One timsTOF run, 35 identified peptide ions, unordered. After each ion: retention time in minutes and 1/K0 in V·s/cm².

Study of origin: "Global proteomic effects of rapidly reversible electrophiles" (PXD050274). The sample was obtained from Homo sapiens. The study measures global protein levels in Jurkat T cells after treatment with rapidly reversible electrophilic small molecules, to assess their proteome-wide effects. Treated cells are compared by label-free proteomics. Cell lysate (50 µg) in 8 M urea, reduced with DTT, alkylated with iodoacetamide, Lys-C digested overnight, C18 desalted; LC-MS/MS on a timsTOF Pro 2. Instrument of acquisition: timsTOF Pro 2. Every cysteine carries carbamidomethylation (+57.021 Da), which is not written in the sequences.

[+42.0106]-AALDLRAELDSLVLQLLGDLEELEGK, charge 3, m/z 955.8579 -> 1/K0 1.149, RT 56.8 min
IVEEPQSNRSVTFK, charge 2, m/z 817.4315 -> 1/K0 1.037, RT 22.5 min
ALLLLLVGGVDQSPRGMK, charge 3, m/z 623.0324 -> 1/K0 0.893, RT 43.5 min
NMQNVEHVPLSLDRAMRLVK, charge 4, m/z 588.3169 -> 1/K0 0.819, RT 34.5 min
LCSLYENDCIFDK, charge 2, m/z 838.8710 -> 1/K0 1.047, RT 34.9 min
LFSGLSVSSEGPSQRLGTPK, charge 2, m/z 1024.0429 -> 1/K0 1.224, RT 31.2 min
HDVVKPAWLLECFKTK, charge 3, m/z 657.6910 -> 1/K0 0.923, RT 35.3 min
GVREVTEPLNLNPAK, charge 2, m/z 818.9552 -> 1/K0 1.057, RT 28.3 min
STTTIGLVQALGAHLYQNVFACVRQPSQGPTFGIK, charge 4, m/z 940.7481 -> 1/K0 1.073, RT 51.1 min
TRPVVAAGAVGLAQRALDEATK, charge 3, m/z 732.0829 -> 1/K0 1.041, RT 37.3 min
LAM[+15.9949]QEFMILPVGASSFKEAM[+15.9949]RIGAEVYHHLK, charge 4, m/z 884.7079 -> 1/K0 1.099, RT 50.2 min
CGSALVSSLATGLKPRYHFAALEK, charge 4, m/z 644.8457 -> 1/K0 0.960, RT 35.4 min
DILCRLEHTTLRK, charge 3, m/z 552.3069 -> 1/K0 0.802, RT 29.6 min
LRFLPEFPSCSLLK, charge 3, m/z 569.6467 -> 1/K0 0.807, RT 42.0 min
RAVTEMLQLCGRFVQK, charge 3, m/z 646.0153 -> 1/K0 0.869, RT 31.8 min
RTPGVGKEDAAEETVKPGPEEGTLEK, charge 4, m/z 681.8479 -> 1/K0 0.902, RT 21.3 min
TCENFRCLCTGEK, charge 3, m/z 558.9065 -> 1/K0 0.809, RT 22.5 min
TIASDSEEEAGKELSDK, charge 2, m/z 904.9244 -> 1/K0 1.105, RT 24.7 min
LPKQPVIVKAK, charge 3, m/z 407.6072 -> 1/K0 0.716, RT 19.6 min
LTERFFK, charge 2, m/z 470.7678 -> 1/K0 0.834, RT 25.0 min
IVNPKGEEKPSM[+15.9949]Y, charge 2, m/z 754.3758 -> 1/K0 0.981, RT 18.8 min
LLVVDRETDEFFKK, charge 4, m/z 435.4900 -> 1/K0 0.748, RT 32.1 min
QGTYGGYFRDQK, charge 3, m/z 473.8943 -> 1/K0 0.798, RT 22.3 min
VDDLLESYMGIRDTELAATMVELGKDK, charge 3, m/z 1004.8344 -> 1/K0 1.195, RT 46.7 min
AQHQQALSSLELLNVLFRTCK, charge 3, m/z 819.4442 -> 1/K0 1.054, RT 45.5 min
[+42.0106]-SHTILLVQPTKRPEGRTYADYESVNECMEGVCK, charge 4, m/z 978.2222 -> 1/K0 0.986, RT 31.7 min
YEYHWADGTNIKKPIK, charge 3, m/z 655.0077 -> 1/K0 0.902, RT 24.8 min
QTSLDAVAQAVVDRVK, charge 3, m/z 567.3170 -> 1/K0 0.854, RT 40.1 min
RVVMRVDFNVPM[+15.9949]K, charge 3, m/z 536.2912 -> 1/K0 0.833, RT 28.0 min
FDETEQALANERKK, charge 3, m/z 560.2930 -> 1/K0 0.810, RT 19.7 min
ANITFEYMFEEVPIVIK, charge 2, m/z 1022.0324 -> 1/K0 1.239, RT 51.9 min
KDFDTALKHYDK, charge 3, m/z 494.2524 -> 1/K0 0.800, RT 20.1 min
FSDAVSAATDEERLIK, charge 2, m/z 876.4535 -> 1/K0 1.156, RT 30.6 min
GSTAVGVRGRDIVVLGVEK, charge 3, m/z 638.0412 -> 1/K0 0.922, RT 28.3 min
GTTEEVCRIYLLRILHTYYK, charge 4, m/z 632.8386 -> 1/K0 0.850, RT 40.1 min